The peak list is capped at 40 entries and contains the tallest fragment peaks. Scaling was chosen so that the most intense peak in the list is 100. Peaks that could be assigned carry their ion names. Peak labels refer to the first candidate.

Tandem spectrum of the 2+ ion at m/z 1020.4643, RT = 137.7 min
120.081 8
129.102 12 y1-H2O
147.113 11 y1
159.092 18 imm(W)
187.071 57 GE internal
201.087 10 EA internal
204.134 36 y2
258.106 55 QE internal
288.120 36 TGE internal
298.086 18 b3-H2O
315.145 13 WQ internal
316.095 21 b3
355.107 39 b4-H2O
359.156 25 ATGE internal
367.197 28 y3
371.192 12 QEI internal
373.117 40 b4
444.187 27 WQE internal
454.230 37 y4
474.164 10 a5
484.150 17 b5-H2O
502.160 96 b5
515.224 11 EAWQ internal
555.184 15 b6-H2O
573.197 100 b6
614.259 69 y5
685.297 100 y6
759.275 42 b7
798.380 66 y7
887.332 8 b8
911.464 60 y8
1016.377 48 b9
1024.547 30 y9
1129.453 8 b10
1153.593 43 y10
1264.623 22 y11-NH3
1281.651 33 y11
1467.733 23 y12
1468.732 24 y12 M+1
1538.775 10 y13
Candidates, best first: {"C(pyrocam)ATGEAWQEILLAC(cam)SYGK": "70%"}

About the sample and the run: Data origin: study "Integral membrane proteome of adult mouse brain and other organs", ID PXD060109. The sample material stems from Mus musculus. Label-free quantitative proteomics of integral membrane fractions from brain and other organs of adult wild-type mice, used to compare the abundance of calcium transport systems (PMCA, NCX, SERCA) across tissues. There is one run per tissue. Sample details: genotype: wild type; material: skeletal muscle; extract: integral membrane fraction (carbonate-extracted); time: adult. The peptides result from digestion with trypsin.